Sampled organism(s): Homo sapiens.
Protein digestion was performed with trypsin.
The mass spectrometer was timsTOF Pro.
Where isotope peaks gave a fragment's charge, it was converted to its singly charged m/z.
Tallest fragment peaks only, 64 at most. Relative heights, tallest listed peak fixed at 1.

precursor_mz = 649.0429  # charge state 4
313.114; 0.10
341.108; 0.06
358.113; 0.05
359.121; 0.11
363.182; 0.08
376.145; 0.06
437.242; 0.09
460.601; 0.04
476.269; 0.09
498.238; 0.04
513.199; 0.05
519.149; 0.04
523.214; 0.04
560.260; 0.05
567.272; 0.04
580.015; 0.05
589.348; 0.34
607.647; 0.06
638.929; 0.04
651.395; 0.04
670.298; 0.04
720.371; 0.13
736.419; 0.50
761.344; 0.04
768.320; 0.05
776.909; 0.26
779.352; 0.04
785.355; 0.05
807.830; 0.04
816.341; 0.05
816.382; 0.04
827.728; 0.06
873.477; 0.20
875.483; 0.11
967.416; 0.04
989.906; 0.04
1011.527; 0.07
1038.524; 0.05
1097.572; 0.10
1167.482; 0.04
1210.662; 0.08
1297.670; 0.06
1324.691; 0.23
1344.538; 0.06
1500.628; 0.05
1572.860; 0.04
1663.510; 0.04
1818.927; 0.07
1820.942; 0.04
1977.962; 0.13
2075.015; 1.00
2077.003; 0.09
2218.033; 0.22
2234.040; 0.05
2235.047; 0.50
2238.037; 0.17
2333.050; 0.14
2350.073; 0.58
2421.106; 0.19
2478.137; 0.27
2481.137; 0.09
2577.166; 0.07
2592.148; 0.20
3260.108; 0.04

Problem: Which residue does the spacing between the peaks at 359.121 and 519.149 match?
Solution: The interval measures 160.028 and matches cysteine (C) with carbamidomethylation, residue mass 160.031.

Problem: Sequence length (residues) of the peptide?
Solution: 22 residues in total.

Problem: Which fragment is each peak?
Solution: y3 +MGR at 363.182, y4 +I at 476.269, y5 +L at 589.348, y6 +F at 736.419, y7 +H at 873.477, y7++ at 437.242, y9 +SH at 1097.572, y10 +L at 1210.662, y11 +N at 1324.691, y12++ +D at 720.371, y13++ +L at 776.909, y16 +C(+57.02)HQ at 1977.962, y17 +P at 2075.015, y18 +C(+57.02) at 2235.047, y19 +D at 2350.073, y20 +A at 2421.106, y21 +G at 2478.137, b4 at 359.121, b5 +C(+57.02) at 519.149, y18-NH3 at 2218.033, y19-NH3 at 2333.050, b4-H2O at 341.108, internal-PC(+57.02)HQ at 523.214

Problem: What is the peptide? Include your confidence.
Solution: N(+0.98)GADC(+57.02)PC(+57.02)HQLDNLSHHFLIMGR
Probability: 0.90
Next best: none in contention

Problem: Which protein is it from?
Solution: Secreted frizzled-related protein 1 (SFRP1, Q8N474), residues 252 to 273.

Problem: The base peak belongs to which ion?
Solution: The peak at m/z 2075.015 is assigned to y17, which represents the last 17 residues (PCHQLDNLSHHFLIMGR), charge 1+.

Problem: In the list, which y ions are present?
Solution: y3, y4, y5, y6, y7, y9, y10, y11, y12, y13, y16, y17, y18, y19, y20 and y21.

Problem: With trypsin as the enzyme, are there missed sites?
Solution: None present.